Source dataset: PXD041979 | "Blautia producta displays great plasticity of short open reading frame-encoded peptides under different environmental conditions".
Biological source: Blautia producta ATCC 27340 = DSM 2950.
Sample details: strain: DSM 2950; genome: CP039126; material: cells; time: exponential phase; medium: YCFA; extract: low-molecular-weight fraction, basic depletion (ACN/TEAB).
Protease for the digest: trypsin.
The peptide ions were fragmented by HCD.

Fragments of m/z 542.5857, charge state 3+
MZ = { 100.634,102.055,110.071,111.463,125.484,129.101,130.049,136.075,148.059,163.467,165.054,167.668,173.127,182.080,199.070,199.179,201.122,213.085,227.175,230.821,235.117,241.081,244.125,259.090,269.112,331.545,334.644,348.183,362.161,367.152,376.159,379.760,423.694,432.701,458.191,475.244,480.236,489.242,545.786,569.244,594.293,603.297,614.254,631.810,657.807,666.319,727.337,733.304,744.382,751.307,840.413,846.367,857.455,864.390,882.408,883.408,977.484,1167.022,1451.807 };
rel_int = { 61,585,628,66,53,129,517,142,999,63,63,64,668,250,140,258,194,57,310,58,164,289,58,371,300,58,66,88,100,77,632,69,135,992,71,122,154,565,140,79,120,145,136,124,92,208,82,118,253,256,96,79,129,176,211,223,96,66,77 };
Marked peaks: 148.059 is y1+, 235.117 is b2+, 614.254 is b5+, 751.307 is b6+, 376.159 is b6++, 864.390 is b7+, 432.701 is b7++, 977.484 is b8+, 489.242 is b8++, 545.786 is b9++, 603.297 is b10++, 631.810 is b11++, 130.049 is y1-H2O+, 259.090 is y2-H2O+, 733.304 is b6-H2O+, 367.152 is b6-H2O++, 423.694 is b7-H2O++, 480.236 is b8-H2O++, 594.293 is b10-H2O++, 666.319 is b12-H2O++, 199.179 is int(LL-CO), 227.175 is int(LL), 727.337 is int(PEYSHL), 102.055 is imm(E), 110.071 is imm(H), 136.075 is imm(Y)
Best hit: HPEYSHLLIDGSEE
Reliability: confident, 99%
Alternative assignments: none in contention
Modified residues: none | Formula: C71H104N18O26 | Theoretical neutral mass: 1624.7369 Da | Precursor mass error: -1.0 ppm | Share of listed intensity explained: 65% | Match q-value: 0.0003 | Protein match: N-acetyltransferase (GXM18_06455, A0ABX6J514) | Protein positions: 82-95 | Species: Blautia producta | Observed mass: 1624.735 Da | Stretches of unproven order: H1-P2, E3-S5, S12-E13